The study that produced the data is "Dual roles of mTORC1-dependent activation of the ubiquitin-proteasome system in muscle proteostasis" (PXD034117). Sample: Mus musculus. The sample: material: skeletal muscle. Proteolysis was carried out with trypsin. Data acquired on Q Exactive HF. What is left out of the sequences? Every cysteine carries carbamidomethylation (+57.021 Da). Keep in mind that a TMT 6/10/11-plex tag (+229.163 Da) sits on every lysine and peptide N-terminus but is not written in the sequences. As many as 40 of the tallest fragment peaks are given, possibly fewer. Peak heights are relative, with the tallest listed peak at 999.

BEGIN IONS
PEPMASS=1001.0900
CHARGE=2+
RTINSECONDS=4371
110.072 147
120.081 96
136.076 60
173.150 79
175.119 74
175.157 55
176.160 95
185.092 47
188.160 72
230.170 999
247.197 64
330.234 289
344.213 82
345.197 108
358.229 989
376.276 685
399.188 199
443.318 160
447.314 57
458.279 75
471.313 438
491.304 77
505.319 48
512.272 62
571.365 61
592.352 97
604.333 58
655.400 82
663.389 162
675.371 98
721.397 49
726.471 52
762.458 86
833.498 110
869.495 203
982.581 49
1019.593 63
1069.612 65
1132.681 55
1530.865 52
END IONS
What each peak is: y1+ +K 376.276, y2+ +D 491.304, y3+ +T 592.352, y4+ +A 663.389, y5+ +V 762.458, y6+ +A 833.498, y8+ +SV 1019.593, y9+ +I 1132.681, y13+ 1530.865, b1+ +Q 358.229, b2+ +L 471.313, b4+ +PS 655.400, b6+ +VD 869.495, b7+ +I 982.581, b8+ +S 1069.612, a1+ 330.234, a2+ 443.318, PS internal 185.092, PSVD internal 399.188, PSVDI internal 512.272, tag ion 230.170
Sequence: QLPSVDISVAVATDK
Assignment confidence: confident
Mass error: +4.7 ppm
Source protein: Pyruvate dehydrogenase protein X component, mitochondrial (Pdhx, Q8BKZ9)
Location: 357-371
Species: Mus musculus
Precursor neutral mass: 2000.165 Da
Order not shown by the fragments: P3-S4, V5-D6